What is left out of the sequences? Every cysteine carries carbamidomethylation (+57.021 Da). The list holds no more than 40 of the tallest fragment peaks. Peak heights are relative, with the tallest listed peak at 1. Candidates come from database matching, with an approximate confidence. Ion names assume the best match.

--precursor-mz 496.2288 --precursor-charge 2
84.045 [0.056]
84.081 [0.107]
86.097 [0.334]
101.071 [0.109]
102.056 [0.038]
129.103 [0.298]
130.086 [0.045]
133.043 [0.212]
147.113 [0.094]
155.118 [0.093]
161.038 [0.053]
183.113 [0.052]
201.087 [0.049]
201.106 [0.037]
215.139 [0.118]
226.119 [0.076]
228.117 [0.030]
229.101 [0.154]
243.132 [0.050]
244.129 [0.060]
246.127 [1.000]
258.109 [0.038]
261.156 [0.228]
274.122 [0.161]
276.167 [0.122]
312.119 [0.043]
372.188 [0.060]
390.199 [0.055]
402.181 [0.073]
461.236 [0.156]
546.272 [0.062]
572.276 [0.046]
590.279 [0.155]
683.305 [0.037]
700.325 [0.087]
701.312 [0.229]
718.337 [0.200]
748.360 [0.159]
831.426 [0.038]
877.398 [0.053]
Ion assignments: 147.113 [y1] | 261.156 [y2] | 390.199 [y3] | 461.236 [y4] | 590.279 [y5] | 718.337 [y6] | 831.426 [y7] | 274.122 [b2] | 402.181 [b3] | 129.103 [y1-18] | 130.086 [y1-17] | 244.129 [y2-17] | 372.188 [y3-18] | 700.325 [y6-18] | 701.312 [y6-17] | 133.043 [a1] | 246.127 [a2] | 201.087 [EA internal] | 258.109 [QE internal] | 84.045 [Imm-E-18] | 84.081 [Imm-K-17] | 86.097 [Imm-L/I] | 101.071 [Imm-Q] | 102.056 [Imm-E]
Ranked matches:
  CLQEAENK: firm, 99%
Mods: only the fixed ones
Elemental formula: C39H66N12O16S
Share of listed intensity explained: 77%
Backbone bonds with an ion: 7 of 7
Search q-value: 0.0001
Protein match: Myosin phosphatase Rho-interacting protein (Mprip, Q5SWZ5)
Protein's organism: Mus musculus
Measured neutral mass: 990.443 Da
Order taken from the database: none

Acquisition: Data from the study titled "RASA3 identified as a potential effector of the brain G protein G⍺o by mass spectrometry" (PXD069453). Sample source (organism): Mus musculus. Sample details: material: whole brain lysate immunoprecipitate; treatment: anti-Gαo IP, GTPγS; dose: 100 µM nucleotide; extract: gel plug in-gel tryptic digest. The digesting enzyme was trypsin. Recorded on Q Exactive Plus.